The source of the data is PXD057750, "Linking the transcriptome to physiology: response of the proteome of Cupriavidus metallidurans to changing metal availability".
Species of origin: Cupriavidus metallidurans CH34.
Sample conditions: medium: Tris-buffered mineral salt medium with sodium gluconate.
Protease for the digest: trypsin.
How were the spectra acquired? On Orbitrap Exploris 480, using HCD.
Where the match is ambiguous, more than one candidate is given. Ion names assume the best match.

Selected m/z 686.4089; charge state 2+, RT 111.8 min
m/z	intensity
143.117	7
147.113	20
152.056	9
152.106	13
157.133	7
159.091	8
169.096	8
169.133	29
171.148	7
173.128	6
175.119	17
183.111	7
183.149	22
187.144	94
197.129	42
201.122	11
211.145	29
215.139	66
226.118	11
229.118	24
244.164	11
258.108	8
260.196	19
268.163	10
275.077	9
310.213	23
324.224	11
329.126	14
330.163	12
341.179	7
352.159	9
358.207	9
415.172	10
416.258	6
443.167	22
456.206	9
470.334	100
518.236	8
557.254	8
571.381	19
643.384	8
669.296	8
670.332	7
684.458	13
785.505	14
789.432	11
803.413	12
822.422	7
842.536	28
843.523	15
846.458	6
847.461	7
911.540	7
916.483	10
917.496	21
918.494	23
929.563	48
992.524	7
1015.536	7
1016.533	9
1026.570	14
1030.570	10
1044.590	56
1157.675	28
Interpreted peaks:
y1 147.11
internal PL-CO 183.15
a2 187.14
b2-H2O 197.13
internal LD-CO 201.12
internal PL 211.15
b2 215.14
internal LD 229.12
y2 260.20
b3-H2O 310.21
internal TLD 330.16
y4 470.33
y5 571.38
b7-H2O 670.33
y6 684.46
y7 785.51
y8 842.54
y9-H2O 911.54
y9 929.56
y10-H2O 1026.57
y10 1044.59
y11 1157.68
Best hit: LTLDSGTLTPLLK (firm)
Molecular formula: C62H110N14O20 | Calculated monoisotopic mass: 1370.8021 Da | Precursor error: +0.8 ppm | Backbone bonds with an ion: 10 of 12 | Organism: Cupriavidus metallidurans | Measured neutral mass: 1370.803 Da